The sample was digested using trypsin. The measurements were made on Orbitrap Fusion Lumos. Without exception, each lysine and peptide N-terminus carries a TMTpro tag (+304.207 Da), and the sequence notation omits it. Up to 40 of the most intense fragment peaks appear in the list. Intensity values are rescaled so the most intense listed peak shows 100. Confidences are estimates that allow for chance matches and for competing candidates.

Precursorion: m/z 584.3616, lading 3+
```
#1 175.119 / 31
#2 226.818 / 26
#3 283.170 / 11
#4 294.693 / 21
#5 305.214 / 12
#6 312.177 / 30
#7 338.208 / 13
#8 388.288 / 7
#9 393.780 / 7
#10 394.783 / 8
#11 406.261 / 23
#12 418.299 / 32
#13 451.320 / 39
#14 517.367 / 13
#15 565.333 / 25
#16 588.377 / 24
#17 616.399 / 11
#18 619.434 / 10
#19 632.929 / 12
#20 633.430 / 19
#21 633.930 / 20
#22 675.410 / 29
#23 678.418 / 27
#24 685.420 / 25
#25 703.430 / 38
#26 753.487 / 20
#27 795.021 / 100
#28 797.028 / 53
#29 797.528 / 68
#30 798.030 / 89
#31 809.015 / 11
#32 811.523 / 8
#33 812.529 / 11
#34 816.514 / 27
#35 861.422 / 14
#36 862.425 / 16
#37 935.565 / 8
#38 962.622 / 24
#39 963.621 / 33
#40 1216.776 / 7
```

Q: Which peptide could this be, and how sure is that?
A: TPLSIFLSHK
Assignment confidence: confident
Runners-up: none found

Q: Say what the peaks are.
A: [(294.693, "y2^2"), (305.214, "cleaved tag"), (338.208, "y3^2"), (406.261, "b1"), (451.320, "y1"), (588.377, "y2"), (616.399, "b3"), (675.410, "y3"), (685.420, "b4-H2O"), (703.430, "b4"), (816.514, "b5"), (935.565, "y5")]

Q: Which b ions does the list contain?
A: b1, b3, b4 and b5.

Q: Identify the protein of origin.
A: Putative pyruvate, phosphate dikinase regulatory protein (Bd1093, Q6MNY2), residues 160 to 169.